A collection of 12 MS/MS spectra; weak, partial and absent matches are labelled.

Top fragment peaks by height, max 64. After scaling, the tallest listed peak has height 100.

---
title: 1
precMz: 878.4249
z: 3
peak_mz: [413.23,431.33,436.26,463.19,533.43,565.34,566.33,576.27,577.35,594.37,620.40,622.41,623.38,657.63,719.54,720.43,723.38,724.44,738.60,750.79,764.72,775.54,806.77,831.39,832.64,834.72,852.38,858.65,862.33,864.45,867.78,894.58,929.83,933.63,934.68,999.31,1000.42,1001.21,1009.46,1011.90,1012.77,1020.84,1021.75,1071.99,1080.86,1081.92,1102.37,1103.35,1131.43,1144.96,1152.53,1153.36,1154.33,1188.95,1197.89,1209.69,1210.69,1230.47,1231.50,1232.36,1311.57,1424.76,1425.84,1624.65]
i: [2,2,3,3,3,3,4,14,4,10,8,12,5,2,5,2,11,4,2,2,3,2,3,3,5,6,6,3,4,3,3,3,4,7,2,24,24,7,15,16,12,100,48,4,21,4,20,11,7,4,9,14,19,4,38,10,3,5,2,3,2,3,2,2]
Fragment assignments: 436.26 is y3 +NFR | 565.34 is y4 +E | 622.41 is y5 +G | 723.38 is y6 +T | 894.58 is y7 +K(+43.01) | 1009.46 is y8 +D | 1209.69 is y10 +SI | 834.72 is y14(2+) | 1020.84 is y18(2+) | 1102.37 is y19(2+) +Y | 1152.53 is y20(2+) +T | 431.33 is b4 | 594.37 is b5 +Y | 1311.57 is b12 | 1424.76 is b13 +I | 413.23 is b4-18 | 576.27 is b5-18 | 566.33 is a5 | 1011.90 is y18-18(2+) or y18-17(2+) | 577.35 is b5-18 13C | 623.38 is y5 13C | 724.44 is y6 13C | 1210.69 is y10 13C | 1425.84 is b13 13C
Sequences that fit:
#1 TDITYPAGFMDVISIDK(+43.01)TGENFR: 85%
Calculated monoisotopic mass: 2632.2479 Da | Intensity explained: 45% | Source protein: Small ribosomal subunit protein eS4, X isoform (RPS4X, P62701) | Measured neutral mass: 2632.253 Da

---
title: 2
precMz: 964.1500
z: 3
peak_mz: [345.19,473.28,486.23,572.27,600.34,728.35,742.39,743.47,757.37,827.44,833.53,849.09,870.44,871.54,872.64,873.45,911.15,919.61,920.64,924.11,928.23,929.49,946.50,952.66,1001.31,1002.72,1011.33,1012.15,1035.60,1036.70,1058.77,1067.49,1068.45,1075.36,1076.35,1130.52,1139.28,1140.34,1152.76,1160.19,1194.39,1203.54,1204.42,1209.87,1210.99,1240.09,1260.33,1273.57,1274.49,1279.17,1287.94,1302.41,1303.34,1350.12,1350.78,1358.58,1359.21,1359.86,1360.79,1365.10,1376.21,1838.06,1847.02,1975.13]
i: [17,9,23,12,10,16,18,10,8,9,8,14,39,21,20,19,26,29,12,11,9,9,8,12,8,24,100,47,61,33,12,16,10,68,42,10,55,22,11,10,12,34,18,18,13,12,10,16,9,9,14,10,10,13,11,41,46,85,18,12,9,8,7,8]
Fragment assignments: 345.19 is y3 +GLR | 473.28 is y4 +Q | 572.27 is y5 +V | 757.37 is y7 +NA | 1035.60 is y9 +YD | 1011.33 is y18(2+) | 1075.36 is y19(2+) +Q | 1139.28 is y20(2+) +Q | 1203.54 is y21(2+) +Q | 486.23 is b4 | 742.39 is b6 +QQ | 870.44 is b7 +Q | 1067.49 is b18(2+) | 1160.19 is b20(2+) +NA | 1209.87 is b21(2+) +V | 1273.57 is b22(2+) +Q | 1302.41 is b23(2+) +G | 1358.58 is b24(2+) +L | 1838.06 is b16-18 | 919.61 is b16-18(2+) | 1058.77 is b18-18(2+) | 743.47 is b6 13C | 871.54 is b7 13C | 1036.70 is y9 13C
Sequences that fit:
#1 (+43.01)-VTELQQQPLC(+57.02)TSVNTIYDNAVQGLR: 35%
Measured neutral mass: 2889.428 Da

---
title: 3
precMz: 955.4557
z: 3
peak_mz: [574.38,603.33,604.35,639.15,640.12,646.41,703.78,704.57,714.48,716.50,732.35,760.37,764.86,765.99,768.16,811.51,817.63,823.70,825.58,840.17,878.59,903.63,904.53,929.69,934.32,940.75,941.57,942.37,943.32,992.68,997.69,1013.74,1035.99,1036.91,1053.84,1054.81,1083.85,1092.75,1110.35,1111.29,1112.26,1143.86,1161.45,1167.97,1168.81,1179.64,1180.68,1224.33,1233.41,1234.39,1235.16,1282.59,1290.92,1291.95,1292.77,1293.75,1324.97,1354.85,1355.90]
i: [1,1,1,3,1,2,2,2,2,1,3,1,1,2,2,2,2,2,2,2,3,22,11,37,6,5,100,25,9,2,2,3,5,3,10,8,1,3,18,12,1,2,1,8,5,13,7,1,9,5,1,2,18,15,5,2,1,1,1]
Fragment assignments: 878.59 is y7 | 1053.84 is y16(2+) | 1110.35 is y17(2+) +L | 1233.41 is y19(2+) +MD | 1290.92 is y20(2+) +D | 903.63 is y21(3+) +K
Sequences that fit:
#1 (+43.01)-IKDMDLWEQQEEERITTMQLER: 75%
#2 IK(+43.01)DMDLWEQQEEERITTMQLER: 10%
Source protein: Eukaryotic translation initiation factor 3 subunit A (EIF3A, Q14152) | Measured neutral mass: 2863.345 Da

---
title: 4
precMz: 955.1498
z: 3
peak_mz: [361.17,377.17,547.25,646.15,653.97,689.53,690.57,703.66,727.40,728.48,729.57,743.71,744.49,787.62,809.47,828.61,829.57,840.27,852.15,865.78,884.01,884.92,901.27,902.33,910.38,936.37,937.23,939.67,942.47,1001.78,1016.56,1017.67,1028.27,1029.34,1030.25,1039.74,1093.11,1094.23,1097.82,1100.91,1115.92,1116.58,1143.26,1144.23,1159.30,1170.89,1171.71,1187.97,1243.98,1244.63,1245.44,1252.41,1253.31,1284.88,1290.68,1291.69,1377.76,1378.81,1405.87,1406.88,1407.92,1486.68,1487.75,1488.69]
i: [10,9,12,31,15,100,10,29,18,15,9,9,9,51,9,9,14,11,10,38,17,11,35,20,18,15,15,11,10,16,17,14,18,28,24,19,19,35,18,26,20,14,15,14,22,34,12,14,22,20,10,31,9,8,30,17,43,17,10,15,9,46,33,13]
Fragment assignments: 377.17 is y3 +TEK | 547.25 is y5 +GI | 809.47 is y7 +YV | 910.38 is y8 +T | 1377.76 is y12 | 689.53 is y12(2+) | 787.62 is y14(2+) +PV | 865.78 is y15(2+) +R | 1039.74 is y18(2+) +NSF | 1170.89 is y20(2+) +FD | 1252.41 is y21(2+) +Y | 361.17 is b3 +(+43.01)-GLF | 1290.68 is b10 | 1486.68 is b12 +PV | 743.71 is b12(2+) | 1028.27 is b17(2+) | 1159.30 is b19(2+) +YV | 1187.97 is b20(2+) +G | 646.15 is y6 or b10(2+) | 1291.69 is b10 13C | 1378.81 is y12 13C | 1487.75 is b12 13C
Sequences that fit:
#1 (+43.01)-GLFYFDNSFRPVPLEQTYVGITEK: 80%
Measured neutral mass: 2862.428 Da

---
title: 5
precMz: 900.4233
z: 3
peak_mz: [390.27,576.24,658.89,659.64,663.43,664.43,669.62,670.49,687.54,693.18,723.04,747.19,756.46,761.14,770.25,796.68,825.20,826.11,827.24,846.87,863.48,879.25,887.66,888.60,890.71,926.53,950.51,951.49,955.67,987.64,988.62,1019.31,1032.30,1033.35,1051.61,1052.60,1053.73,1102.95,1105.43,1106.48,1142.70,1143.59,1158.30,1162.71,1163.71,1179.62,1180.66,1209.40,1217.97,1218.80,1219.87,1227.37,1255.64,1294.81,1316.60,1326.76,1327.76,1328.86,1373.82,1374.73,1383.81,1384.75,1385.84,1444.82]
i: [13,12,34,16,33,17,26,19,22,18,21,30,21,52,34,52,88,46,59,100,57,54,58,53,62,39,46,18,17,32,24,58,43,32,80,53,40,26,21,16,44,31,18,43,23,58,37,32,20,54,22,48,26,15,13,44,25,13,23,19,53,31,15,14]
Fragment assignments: 390.27 is y4 | 663.43 is y6 +SW | 863.48 is y8 +AE | 950.51 is y9 +S | 1051.61 is y10 +T | 1179.62 is y11 +Q | 1316.60 is y12 +H | 658.89 is y12(2+) | 1373.82 is y13 +G | 687.54 is y13(2+) | 1444.82 is y14 +A | 723.04 is y14(2+) | 887.66 is y17(2+) +SEL | 1102.95 is y21(2+) | 1158.30 is y22(2+) +Q(-17.03) | 756.46 is b6 | 926.53 is b8 +AV | 1142.70 is b10 +SE | 1255.64 is b11 +L | 1326.76 is b12 +A | 1383.81 is b13 +G | 761.14 is b14(2+) +H | 825.20 is b15(2+) +Q | 1019.31 is b19(2+) | 576.24 is y5 or b5-17 | 664.43 is y6 13C | 951.49 is y9 13C | 1052.60 is y10 13C | 1143.59 is b10 13C | 1180.66 is y11 13C | 1327.76 is b12 13C | 1374.73 is y13 13C | 1384.75 is b13 13C
Sequences that fit:
#1 NNRQ(-17.03)PYAVSELAGHQTSAESWGTGR: 30%
#2 N(-17.03)NRQPYAVSELAGHQTSAESWGTGR: 20%
#3 NN(-17.03)RQPYAVSELAGHQTSAESWGTGR: 20%
Measured neutral mass: 2698.248 Da

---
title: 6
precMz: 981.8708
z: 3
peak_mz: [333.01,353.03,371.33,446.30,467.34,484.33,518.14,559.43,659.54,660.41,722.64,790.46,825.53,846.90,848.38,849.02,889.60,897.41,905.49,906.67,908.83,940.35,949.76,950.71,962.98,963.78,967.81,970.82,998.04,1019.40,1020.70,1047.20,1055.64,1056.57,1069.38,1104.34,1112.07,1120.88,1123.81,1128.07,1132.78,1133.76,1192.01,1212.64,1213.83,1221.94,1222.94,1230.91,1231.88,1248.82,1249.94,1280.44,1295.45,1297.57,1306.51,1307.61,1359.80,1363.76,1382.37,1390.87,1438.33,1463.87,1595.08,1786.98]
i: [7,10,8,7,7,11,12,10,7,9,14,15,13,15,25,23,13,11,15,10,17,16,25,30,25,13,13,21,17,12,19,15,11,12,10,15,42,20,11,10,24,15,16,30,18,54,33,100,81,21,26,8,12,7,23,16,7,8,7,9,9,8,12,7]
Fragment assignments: none made
Sequences that fit: unknown
Measured neutral mass: 2942.591 Da

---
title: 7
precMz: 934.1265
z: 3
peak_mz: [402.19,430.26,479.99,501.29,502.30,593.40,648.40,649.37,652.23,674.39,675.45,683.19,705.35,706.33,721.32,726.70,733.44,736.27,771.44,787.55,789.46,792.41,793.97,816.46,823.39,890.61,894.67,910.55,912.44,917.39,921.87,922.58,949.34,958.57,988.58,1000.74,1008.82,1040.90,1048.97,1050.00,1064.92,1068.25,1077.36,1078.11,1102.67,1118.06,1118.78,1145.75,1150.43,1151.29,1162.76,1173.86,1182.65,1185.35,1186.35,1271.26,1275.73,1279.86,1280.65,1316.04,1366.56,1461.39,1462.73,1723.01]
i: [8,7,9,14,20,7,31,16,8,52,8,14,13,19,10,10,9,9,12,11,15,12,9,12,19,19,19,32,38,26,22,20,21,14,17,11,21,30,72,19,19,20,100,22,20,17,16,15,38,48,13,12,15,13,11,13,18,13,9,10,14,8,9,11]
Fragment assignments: 674.39 is y6 | 787.55 is y7 +L | 502.30 is y9(2+) +DT | 1048.97 is y20(2+) | 1077.36 is y21(2+) +G | 1150.43 is y22(2+) +F | 430.26 is b3 +(+43.01)-SIW | 501.29 is b4 +A | 648.40 is b5 +F | 705.35 is b6 +G | 917.39 is b8 +PD | 988.58 is b9 +A | 736.27 is b14(2+) | 792.41 is b15(2+) +L | 1068.25 is y21-18(2+) | 890.61 is b17-18(2+) | 402.19 is a3 | 649.37 is b5 13C | 675.45 is y6 13C
Sequences that fit:
#1 (+43.01)-SIWAFGPDATGPNILVDDTLPSEVDK: 40%
Measured neutral mass: 2799.358 Da

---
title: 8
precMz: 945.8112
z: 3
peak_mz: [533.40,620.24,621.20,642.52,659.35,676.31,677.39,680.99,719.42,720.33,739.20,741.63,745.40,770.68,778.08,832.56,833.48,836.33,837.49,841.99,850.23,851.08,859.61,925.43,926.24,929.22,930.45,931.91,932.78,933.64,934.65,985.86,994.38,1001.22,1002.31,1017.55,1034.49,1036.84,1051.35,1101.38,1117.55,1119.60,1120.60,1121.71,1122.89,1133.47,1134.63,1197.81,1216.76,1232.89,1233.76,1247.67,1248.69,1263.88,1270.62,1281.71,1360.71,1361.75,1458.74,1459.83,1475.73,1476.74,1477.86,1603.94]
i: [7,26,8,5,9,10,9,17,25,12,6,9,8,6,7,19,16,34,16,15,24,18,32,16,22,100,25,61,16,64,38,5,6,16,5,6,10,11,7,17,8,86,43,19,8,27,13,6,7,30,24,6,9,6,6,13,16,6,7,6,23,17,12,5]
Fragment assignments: 533.40 is y4 | 620.24 is y5 +S | 719.42 is y6 +V | 832.56 is y7 +L | 933.64 is y8 +T | 1119.60 is y9 +W | 1232.89 is y10 +L | 1197.81 is y20(2+) | 676.31 is b5 | 836.33 is b6 +C(+57.02) | 1034.49 is b8 +PT | 1133.47 is b9 +V | 1247.67 is b10 +N | 1603.94 is b13 +LDK | 1216.76 is b20(2+) | 659.35 is b5-17 | 1017.55 is b8-17 | 850.23 is b14-18(2+) | 680.99 is b11(2+) or y11(2+) | 1360.71 is b11 or y11 | 1475.73 is b12 or y12 | 621.20 is y5 13C | 720.33 is y6 13C | 837.49 is b6 13C | 934.65 is y8 13C | 1120.60 is y9 13C | 1134.63 is b9 13C | 1233.76 is y10 13C
Sequences that fit:
#1 (+43.01)-RNQSFC(+57.02)PTVNLDKLWTLVSEQTR: 75%
Measured neutral mass: 2834.412 Da

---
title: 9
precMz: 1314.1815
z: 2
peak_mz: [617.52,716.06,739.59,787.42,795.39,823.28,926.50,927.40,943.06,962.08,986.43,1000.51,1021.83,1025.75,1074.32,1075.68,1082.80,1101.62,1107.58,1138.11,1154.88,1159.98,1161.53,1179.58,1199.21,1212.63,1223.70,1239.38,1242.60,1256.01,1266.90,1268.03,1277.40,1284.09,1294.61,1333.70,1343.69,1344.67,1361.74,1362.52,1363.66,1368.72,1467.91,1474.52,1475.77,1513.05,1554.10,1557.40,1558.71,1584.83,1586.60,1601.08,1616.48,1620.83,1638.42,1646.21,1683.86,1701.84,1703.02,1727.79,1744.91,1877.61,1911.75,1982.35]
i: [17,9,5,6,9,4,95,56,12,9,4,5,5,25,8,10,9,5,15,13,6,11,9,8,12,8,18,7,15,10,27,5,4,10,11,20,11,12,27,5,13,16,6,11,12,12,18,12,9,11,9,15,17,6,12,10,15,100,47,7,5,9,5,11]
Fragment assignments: 617.52 is y6 | 926.50 is y9 +PLV | 1025.75 is y10 +V | 1266.90 is y12 +LQ | 1554.10 is y15 +SSL | 1242.60 is y23(2+) | 1161.53 is b10 | 1361.74 is b12 +SL | 1701.84 is b15 +LQV | 1343.69 is b12-18 | 1344.67 is b12-17 | 1584.83 is b14-18 | 1683.86 is b15-18 | 1333.70 is a12 | 927.40 is y9 13C | 1268.03 is y12 13C | 1703.02 is b15 13C
Sequences that fit:
#1 (+43.01)-TSIEDQDELSSLLQVPLVAGTVNR: 35%
Measured neutral mass: 2626.348 Da

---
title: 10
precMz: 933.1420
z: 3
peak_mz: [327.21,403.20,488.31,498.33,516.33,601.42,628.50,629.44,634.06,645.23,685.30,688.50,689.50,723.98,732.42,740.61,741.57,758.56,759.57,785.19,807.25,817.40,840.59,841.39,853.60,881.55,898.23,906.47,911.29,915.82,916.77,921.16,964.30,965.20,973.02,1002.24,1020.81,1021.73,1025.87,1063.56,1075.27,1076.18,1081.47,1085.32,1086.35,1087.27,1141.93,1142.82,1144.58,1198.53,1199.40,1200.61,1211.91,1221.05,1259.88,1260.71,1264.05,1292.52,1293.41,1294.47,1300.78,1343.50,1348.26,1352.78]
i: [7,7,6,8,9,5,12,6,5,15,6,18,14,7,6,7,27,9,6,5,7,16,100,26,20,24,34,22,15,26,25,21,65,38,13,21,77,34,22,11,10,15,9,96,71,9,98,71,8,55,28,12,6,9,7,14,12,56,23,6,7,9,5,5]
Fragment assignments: 601.42 is y5 | 688.50 is y6 +S | 817.40 is y7 +E | 628.50 is y10(2+) +HM(+57.02)L | 741.57 is y12(2+) +LL | 906.47 is y15(2+) +NSE | 964.30 is y16(2+) +D | 1020.81 is y17(2+) +I | 1085.32 is y18(2+) +E | 723.98 is y18(3+) | 1141.93 is y19(2+) +L | 1198.53 is y20(2+) +L | 1264.05 is y21(2+) +M | 1292.52 is y22(2+) +G | 403.20 is b4 | 516.33 is b5 +L | 758.56 is b7 +LE | 840.59 is b15(2+) | 732.42 is y12-18(2+) | 1076.18 is y18-18(2+) | 498.33 is b5-18 | 853.60 is b8-18 | 488.31 is a5
Sequences that fit:
#1 ITGMLLEIDNSELLHM(+57.02)LESPESLR: 65%
#2 ITGMLLEIDNSELLH(+57.02)MLESPESLR: 5%
Measured neutral mass: 2796.404 Da

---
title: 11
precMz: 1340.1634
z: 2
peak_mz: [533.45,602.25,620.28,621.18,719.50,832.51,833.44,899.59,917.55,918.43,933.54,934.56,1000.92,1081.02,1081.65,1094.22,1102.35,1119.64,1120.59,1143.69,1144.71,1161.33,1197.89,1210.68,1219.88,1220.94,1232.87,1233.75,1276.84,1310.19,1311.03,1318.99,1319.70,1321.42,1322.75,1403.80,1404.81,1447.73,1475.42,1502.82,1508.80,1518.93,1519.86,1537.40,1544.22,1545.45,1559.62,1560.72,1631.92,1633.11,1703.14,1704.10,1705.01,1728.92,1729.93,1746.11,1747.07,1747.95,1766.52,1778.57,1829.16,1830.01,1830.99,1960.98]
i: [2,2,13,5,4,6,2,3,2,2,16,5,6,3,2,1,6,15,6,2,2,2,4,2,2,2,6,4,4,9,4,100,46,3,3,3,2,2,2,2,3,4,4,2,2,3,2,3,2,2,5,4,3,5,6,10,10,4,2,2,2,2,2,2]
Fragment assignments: 533.45 is y4 | 719.50 is y6 +VS | 832.51 is y7 +L | 933.54 is y8 +T | 1119.64 is y9 +W | 1232.87 is y10 +L | 1403.80 is y11 +K(+43.01) | 1518.93 is y12 +D | 1746.11 is y14 +NL | 1102.35 is y18(2+) | 1276.84 is b11 | 1447.73 is b12 +K(+43.01) | 1560.72 is b13 +L | 917.55 is b8-17 | 1143.69 is b10-18 | 1830.99 is b15-17 | 620.28 is y5 or b5-17 | 833.44 is y7 13C | 1120.59 is y9 13C | 1233.75 is y10 13C | 1404.81 is y11 13C
Sequences that fit:
#1 NQSFC(+57.02)PTVNLDK(+43.01)LWTLVSEQTR: 90%
Calculated monoisotopic mass: 2678.3123 Da | Intensity explained: 29% | Measured neutral mass: 2678.312 Da

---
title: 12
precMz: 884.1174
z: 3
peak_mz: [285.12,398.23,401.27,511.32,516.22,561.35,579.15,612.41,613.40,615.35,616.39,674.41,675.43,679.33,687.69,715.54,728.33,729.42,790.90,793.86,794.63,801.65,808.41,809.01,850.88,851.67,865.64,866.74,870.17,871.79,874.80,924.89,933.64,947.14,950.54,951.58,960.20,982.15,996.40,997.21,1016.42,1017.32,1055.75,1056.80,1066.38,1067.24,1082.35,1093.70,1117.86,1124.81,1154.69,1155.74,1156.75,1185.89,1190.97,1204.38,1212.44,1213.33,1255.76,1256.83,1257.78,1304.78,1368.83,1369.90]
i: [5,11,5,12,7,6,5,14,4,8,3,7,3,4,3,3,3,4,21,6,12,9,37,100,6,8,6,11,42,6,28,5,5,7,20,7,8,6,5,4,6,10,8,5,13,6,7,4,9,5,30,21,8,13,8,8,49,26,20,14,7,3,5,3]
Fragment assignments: 674.41 is y6 | 950.54 is y8 +FE | 947.14 is y16(2+) | 1212.44 is y20(2+) | 808.41 is y20(3+) | 801.65 is b13(2+) | 850.88 is b14(2+) +V | 1117.86 is b19(2+) | 1154.69 is y19-18(2+) | 675.43 is y6 13C | 951.58 is y8 13C
Sequences that fit:
#1 NLPYK(+43.01)VTQDELKEVFEDAAEIR: 15%
#2 NLPYKVTQDELK(+43.01)EVFEDAAEIR: 10%
#3 (+43.01)-NLPYKVTQDELKEVFEDAAEIR: 10%
Measured neutral mass: 2649.330 Da

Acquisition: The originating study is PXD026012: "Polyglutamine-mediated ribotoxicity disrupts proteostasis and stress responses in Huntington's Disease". Species listed for the study: Homo sapiens and Mus musculus. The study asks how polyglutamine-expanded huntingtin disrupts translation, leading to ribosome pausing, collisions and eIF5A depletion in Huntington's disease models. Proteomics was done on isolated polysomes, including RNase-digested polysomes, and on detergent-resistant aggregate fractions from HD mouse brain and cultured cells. Proteins were proteolysed with trypsin. The fragment scans are low resolution (about ±0.5 m/z).